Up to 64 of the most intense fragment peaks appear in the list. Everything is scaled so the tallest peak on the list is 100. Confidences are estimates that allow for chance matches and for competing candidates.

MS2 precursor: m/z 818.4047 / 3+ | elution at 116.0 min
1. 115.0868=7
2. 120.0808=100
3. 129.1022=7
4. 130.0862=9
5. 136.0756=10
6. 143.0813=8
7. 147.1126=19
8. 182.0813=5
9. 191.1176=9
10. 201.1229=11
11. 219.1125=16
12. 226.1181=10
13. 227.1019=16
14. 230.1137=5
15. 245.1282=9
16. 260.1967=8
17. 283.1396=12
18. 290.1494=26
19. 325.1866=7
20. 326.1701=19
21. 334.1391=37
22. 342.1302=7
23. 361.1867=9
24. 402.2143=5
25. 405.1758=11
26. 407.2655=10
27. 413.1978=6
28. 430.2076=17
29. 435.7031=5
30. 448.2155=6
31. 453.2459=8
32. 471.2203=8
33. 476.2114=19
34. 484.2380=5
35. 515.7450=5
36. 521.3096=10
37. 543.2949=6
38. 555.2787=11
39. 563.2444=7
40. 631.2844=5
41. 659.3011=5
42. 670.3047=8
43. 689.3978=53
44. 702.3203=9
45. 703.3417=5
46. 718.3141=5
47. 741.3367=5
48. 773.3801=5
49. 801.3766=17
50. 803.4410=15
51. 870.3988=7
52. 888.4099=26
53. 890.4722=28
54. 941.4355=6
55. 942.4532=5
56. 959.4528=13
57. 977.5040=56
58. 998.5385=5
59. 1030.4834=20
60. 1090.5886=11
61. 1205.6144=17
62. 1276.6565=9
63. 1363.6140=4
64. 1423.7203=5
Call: AAFADPEVSAAFADISSNPANFIK
P(correct): 99%
Mods: none
Chemical formula: C111H165N27O36
Precursor error: +0.5 ppm
Bond coverage: 19 of 23
Species: Tenebrio molitor
Measured neutral mass: 2452.192 Da
Assigned peaks:
120.08	immonium F
977.50	y9
689.40	y6
334.14	int FAD
890.47	y8
888.41	b9
290.15	b3
1030.48	b11
476.21	b5
326.17	int PEV
147.11	y1
1205.61	y11
430.21	int PANF
801.38	b8
227.10	int PE
219.11	int AF
803.44	y7
959.45	b10
283.14	int NPA
201.12	int IS
555.28	int PEVSAA
405.18	int AFAD
1090.59	y10
521.31	y4
407.27	y3
130.09	y1-17
191.12	int AF-28
361.19	b4
1276.66	y12
143.08	b2
260.20	y2
115.09	a2
870.40	b9-18
129.10	y1-18
342.13	int DPE
941.44	b10-18
448.22	a5
543.29	int PANFI
773.38	a8
484.24	int PEVSA
230.11	int SAA
1423.72	y13
1363.61	b14

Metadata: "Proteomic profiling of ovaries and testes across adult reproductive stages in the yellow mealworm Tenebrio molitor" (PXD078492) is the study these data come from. The origin of the sample is Tenebrio molitor. Recorded for this sample: material: ovary; time: 1 days post-eclosion. The peptides come from proteins digested with trypsin. The measurements used Q Exactive HF as the mass spectrometer and HCD for fragmentation.